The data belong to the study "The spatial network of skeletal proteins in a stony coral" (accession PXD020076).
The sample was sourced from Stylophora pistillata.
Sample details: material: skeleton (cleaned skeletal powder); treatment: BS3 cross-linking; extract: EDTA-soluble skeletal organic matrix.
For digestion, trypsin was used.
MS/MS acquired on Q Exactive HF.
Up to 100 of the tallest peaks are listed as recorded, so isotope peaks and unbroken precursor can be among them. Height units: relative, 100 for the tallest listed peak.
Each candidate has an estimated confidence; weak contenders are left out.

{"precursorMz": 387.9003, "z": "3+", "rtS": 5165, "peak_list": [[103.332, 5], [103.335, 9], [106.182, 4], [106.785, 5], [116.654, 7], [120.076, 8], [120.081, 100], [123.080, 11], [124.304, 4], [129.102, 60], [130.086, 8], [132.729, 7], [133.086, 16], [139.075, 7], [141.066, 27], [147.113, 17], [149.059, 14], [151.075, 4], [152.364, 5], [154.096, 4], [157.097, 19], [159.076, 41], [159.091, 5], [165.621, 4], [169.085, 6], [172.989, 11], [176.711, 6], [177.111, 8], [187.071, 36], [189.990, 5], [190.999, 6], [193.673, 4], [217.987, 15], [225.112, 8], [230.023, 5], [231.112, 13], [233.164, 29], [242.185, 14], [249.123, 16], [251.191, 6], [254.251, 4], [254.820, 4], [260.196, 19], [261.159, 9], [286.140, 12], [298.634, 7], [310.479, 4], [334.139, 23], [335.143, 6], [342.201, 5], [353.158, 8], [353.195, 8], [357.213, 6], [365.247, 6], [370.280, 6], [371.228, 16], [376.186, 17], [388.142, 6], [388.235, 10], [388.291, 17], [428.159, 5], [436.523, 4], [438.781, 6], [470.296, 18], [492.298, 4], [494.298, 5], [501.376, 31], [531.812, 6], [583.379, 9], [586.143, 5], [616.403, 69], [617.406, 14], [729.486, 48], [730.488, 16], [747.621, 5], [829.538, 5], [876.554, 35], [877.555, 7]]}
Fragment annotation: 120.08 F immonium | 129.10 a(2) | 130.09 y(1)-NH3 | 147.11 y(1) | 157.10 b(2) | 159.08 internal GE-CO | 187.07 internal GE | 233.16 internal FL-CO | 242.19 y(2)-H2O | 251.19 y(4)++ | 260.20 y(2) | 261.16 internal FL | 286.14 b(3) | 334.14 internal GEF | 335.14 internal GEF M+1 | 342.20 internal LDL | 357.21 internal DLK | 365.25 y(6)++ | 370.28 y(3)-H2O | 376.19 internal FLD | 438.78 y(7)++ | 470.30 internal LDLK | 494.30 y(8)-H2O++ | 501.38 y(4) | 531.81 y(9)++ | 616.40 y(5) | 617.41 y(5) M+1 | 729.49 y(6) | 730.49 y(6) M+1 | 876.55 y(7) | 877.56 y(7) M+1
Call: VGEFLDLKLK
Match confidence: near certain, 99%
Mods: none; Chemical formula: C55H92N12O15; Intensity explained: 65%; Bond coverage: 8 of 9; Protein match: Uncharacterized protein (AWC38_SpisGene4534, A0A2B4SQ90); Species: Stylophora pistillata; Order not shown by the fragments: L7-K8